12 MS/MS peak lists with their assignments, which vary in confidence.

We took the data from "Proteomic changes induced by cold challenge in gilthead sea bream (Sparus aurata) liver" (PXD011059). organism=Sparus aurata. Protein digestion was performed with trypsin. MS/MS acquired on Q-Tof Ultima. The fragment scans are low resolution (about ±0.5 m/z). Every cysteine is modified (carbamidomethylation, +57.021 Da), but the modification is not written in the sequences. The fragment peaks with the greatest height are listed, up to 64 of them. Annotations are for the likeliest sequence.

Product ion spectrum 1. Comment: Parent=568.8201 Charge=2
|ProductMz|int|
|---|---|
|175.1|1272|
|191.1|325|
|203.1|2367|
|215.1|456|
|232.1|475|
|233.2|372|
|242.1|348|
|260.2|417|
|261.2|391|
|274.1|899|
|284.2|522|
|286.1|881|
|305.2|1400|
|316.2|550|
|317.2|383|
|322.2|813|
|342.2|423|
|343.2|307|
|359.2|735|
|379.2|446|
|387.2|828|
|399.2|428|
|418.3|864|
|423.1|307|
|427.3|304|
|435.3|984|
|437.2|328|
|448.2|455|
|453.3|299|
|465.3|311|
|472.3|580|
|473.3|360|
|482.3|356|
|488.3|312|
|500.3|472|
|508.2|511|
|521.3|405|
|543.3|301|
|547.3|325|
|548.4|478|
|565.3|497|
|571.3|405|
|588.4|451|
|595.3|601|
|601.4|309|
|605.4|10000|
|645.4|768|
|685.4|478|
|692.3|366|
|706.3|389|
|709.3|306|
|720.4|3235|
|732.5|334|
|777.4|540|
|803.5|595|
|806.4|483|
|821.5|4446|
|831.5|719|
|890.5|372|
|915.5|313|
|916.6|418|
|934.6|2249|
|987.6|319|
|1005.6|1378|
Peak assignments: 322.2 (y2 +FR); 435.3 (y3 +L); 548.4 (y4 +L); 605.4 (y5 +G); 720.4 (y6 +D); 821.5 (y7 +T); 934.6 (y8 +L); 1005.6 (y9 +A); 203.1 (b2 +MA); 316.2 (b3 +L); 305.2 (y2-NH3); 418.3 (y3-NH3); 588.4 (y5-NH3); 803.5 (y7-H2O); 916.6 (y8-H2O); 987.6 (y9-H2O); 399.2 (b4-H2O); 571.3 (b6-H2O); 175.1 (y1 or a2)
Proposed peptide: MALTDGLLFR
Confidence: 0.99
Modifications: none
Theoretical neutral mass: 1135.6060 Da
Share of listed intensity explained: 62%
Backbone bonds with an ion: 8 of 9
Source protein: Persulfide dioxygenase ETHE1, mitochondrial (ETHE1, A0A671Y3J4)

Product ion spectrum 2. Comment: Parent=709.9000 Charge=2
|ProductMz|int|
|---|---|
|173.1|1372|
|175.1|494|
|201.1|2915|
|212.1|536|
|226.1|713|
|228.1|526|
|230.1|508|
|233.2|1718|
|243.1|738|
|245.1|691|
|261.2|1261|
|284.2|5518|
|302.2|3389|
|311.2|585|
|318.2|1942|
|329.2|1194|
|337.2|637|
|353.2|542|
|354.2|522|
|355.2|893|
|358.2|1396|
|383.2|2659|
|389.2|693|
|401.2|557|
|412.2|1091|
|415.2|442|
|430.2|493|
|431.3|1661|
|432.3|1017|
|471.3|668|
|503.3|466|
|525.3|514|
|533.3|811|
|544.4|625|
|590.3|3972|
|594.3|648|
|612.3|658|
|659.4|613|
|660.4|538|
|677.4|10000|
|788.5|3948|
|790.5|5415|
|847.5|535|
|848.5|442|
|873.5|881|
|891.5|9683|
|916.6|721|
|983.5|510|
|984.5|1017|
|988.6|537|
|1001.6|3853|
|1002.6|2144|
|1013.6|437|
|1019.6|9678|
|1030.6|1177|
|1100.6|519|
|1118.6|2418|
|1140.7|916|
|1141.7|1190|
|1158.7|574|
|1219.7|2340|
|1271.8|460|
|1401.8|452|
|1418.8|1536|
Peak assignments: 318.2 (y3 +GNK); 431.3 (y4 +I); 544.4 (y5 +I); 788.5 (y7 +PF); 916.6 (y8 +K); 1030.6 (y9 +N); 1271.8 (y11 +LQ); 389.2 (b3 +FLQ); 503.3 (b4 +N); 988.6 (b8); 1013.6 (y9-NH3); 1140.7 (b10-H2O); 233.2 (a2); 847.5 (a7); 261.2 (y2 or b2); 1141.7 (b10-NH3 or y10-NH3)
Proposed peptide: FLQNKPFIIGNK
Confidence: 0.90
Modifications: none
Theoretical neutral mass: 1417.8082 Da
Share of listed intensity explained: 17%
Backbone bonds with an ion: 7 of 11
Source protein: glutathione transferase (gstt1a, A0A671X715)

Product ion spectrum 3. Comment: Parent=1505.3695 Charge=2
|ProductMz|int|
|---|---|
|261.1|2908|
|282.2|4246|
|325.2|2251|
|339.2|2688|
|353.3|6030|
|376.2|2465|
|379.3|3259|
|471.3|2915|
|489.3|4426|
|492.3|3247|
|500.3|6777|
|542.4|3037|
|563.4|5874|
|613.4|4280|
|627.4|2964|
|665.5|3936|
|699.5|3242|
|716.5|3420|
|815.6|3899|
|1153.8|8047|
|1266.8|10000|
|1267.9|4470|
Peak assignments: 376.2 (y4); 489.3 (y5 +I); 716.5 (y7 +NI); 815.6 (y8 +V); 1153.8 (y12); 1266.8 (y13 +L); 261.1 (b2 +YP); 471.3 (b4 +LP); 542.4 (b5 +A); 699.5 (y7-NH3); 627.4 (a6); 1267.9 (y13 M+1)
Proposed peptide: YPLPALAFIQVLQSSDLPAGLVNIISGGR
Confidence: 0.90
Modifications: none
Theoretical neutral mass: 3008.6699 Da
Share of listed intensity explained: 55%
Backbone bonds with an ion: 9 of 28
Source protein: Aldehyde dehydrogenase 16 family, member A1 (aldh16a1, A0A671X9Q7)

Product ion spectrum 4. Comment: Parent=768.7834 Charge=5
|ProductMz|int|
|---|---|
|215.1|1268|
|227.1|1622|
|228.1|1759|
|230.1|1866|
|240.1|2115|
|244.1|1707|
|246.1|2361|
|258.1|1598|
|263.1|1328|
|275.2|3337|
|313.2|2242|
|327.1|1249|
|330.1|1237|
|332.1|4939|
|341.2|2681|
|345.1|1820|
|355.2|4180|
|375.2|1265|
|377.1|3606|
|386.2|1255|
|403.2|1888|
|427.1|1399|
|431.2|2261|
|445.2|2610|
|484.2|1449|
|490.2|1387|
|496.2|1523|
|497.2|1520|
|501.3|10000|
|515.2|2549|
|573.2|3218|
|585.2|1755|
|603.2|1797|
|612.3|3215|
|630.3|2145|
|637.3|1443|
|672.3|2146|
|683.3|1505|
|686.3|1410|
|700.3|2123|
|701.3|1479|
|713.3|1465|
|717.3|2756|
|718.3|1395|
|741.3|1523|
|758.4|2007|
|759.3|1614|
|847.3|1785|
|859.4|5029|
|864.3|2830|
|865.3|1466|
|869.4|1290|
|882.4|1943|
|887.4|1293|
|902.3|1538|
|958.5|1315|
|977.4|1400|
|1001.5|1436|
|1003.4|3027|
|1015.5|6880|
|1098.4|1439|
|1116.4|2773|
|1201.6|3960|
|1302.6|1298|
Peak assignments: nothing assigned
Proposed peptide: none found

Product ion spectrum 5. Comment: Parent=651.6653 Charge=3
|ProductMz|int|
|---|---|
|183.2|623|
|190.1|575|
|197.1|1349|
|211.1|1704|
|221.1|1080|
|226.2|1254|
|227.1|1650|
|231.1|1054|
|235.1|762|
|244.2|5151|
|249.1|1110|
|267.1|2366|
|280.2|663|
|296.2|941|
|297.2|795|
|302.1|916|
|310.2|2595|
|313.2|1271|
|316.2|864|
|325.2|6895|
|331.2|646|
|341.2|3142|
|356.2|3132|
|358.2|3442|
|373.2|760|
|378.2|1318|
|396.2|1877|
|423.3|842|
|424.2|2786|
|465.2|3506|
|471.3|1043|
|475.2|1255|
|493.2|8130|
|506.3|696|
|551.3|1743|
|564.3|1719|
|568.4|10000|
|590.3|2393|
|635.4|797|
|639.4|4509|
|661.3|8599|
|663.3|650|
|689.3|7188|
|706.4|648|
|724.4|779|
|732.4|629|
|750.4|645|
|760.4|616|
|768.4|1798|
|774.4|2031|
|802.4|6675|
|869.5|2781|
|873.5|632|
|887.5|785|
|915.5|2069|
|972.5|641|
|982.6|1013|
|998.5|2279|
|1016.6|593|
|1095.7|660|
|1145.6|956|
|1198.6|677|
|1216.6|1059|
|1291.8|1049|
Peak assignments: nothing assigned
Proposed peptide: not identified

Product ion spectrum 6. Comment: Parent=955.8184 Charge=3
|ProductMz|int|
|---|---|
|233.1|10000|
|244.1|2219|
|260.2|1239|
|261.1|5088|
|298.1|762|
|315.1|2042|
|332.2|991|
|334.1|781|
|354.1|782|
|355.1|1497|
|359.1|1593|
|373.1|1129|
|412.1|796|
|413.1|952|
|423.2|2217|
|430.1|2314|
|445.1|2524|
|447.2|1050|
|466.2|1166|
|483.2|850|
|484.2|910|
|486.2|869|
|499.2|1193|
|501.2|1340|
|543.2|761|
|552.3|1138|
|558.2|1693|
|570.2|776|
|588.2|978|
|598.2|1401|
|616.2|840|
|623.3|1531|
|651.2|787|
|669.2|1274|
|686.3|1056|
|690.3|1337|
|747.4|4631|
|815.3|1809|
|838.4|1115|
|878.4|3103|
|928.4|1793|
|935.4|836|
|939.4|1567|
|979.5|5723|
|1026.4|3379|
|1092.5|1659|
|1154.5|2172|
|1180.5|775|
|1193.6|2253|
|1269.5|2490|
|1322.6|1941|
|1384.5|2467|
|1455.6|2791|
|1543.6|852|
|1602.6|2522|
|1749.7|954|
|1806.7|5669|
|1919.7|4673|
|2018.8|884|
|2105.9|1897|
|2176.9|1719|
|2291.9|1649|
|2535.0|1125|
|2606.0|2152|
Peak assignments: 690.3 (y6); 747.4 (y7 +G); 878.4 (y8 +M); 979.5 (y9 +T); 1092.5 (y10 +L); 1193.6 (y11 +T); 1322.6 (y12 +E); 1026.4 (y19²⁺); 1154.5 (y21²⁺ +QE); 445.1 (b3 +FCH); 558.2 (b4 +I); 686.3 (b5 +Q); 815.3 (b6 +E); 928.4 (b7 +L); 1543.6 (b13); 669.2 (b5-NH3); 935.4 (b16-NH3²⁺ or b16-H2O²⁺)
Proposed peptide: FCHIQELKGGEMIETLTMGSTTLIR
Confidence: 0.99
Modifications: only the fixed ones
Theoretical neutral mass: 2864.4235 Da
Share of listed intensity explained: 31%
Backbone bonds with an ion: 12 of 24
Source protein: Fatty acid-binding protein, liver-type (Q4QY75)

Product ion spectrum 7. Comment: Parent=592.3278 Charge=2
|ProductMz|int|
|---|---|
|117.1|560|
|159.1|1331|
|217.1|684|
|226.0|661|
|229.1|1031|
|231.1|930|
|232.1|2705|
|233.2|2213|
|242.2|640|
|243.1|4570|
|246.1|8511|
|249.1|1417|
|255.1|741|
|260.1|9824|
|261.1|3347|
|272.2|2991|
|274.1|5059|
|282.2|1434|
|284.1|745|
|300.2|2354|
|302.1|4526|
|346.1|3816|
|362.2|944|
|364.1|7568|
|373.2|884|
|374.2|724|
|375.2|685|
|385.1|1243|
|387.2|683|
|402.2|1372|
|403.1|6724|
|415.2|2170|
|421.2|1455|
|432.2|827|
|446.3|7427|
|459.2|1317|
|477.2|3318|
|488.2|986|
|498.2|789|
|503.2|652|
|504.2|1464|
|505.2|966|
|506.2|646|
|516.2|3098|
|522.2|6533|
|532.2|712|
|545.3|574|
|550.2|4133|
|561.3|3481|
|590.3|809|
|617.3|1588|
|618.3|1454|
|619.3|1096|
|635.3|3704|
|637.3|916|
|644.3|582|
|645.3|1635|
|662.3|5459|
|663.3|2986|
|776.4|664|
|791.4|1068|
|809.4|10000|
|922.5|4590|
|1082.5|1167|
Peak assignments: nothing assigned
Proposed peptide: unknown

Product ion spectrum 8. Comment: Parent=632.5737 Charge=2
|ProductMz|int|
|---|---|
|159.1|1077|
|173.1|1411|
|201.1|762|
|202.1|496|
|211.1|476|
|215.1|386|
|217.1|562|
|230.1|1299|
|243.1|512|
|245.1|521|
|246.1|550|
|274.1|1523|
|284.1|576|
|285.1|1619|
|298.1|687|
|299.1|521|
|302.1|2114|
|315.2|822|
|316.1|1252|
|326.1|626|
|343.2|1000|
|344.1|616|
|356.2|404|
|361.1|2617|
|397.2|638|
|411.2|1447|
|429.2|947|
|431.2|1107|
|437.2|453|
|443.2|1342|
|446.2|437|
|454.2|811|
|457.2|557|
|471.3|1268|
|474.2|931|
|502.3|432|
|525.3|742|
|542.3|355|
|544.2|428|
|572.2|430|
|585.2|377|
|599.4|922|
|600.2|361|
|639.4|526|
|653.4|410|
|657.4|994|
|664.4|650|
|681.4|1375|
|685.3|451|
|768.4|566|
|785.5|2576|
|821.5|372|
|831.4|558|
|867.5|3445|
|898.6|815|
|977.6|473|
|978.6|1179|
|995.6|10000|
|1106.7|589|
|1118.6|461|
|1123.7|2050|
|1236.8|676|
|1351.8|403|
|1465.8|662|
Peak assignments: nothing assigned
Proposed peptide: unassigned

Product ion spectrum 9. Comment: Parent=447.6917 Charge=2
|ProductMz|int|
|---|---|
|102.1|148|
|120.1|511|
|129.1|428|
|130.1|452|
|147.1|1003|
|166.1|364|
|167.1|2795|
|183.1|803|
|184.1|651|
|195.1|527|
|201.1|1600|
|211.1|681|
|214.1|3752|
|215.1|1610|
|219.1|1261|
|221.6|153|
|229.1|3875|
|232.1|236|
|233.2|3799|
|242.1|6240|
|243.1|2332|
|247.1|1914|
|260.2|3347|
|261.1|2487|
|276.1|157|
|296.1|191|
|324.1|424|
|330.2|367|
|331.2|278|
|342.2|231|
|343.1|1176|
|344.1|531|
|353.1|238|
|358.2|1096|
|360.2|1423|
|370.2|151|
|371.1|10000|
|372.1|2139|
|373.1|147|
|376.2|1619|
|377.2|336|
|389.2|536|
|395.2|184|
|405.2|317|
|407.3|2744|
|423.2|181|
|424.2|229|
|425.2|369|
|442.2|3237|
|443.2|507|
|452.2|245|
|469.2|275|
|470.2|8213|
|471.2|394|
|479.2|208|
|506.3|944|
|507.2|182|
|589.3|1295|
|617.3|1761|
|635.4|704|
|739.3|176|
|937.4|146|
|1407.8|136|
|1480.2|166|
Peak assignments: nothing assigned
Proposed peptide: no reliable match

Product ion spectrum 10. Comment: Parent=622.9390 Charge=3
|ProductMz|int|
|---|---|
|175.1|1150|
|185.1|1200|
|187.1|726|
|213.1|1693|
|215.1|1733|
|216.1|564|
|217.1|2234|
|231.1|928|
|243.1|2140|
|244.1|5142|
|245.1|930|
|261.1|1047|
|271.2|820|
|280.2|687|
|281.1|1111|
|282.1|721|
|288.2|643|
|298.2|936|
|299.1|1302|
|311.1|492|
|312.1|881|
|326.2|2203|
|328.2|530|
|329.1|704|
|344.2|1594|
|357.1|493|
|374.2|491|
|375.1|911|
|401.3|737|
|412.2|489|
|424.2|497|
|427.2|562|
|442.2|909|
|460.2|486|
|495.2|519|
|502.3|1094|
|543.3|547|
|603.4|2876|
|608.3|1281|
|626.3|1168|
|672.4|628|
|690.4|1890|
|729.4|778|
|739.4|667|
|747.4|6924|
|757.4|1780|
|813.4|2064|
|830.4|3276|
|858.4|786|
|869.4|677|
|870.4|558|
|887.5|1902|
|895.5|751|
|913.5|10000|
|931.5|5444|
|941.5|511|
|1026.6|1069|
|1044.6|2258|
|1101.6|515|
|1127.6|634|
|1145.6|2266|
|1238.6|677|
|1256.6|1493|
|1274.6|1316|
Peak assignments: nothing assigned
Proposed peptide: unassigned

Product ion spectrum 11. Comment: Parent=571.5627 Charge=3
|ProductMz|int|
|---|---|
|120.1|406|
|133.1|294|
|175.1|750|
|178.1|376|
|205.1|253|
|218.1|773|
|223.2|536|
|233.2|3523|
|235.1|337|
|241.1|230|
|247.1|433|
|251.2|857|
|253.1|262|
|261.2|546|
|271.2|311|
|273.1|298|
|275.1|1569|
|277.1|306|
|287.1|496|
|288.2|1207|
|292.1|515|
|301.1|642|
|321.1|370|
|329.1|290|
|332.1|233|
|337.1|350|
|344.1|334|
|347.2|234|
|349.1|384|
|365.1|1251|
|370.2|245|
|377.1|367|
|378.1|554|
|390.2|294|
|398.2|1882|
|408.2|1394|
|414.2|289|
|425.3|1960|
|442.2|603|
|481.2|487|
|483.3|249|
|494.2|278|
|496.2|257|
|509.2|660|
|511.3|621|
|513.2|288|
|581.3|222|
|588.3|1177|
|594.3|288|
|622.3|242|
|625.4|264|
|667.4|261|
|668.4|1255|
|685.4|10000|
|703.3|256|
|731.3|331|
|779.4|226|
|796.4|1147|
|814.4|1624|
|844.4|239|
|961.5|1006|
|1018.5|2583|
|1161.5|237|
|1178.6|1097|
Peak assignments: nothing assigned
Proposed peptide: unknown

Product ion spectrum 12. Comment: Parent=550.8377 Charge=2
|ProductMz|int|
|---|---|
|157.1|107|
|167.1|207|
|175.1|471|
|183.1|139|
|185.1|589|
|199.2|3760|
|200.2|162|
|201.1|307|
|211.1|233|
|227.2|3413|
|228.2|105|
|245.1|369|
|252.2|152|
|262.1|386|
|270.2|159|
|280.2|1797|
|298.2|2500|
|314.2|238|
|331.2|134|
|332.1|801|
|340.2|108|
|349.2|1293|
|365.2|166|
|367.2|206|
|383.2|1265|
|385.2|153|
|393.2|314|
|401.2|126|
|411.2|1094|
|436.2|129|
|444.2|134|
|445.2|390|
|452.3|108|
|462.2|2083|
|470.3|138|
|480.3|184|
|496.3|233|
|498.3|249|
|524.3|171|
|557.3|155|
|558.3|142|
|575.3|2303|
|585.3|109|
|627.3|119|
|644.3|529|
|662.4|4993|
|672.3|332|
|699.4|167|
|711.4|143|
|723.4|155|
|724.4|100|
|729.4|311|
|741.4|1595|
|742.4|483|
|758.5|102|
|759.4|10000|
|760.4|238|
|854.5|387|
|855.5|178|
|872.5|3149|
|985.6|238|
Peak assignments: nothing assigned
Proposed peptide: not identified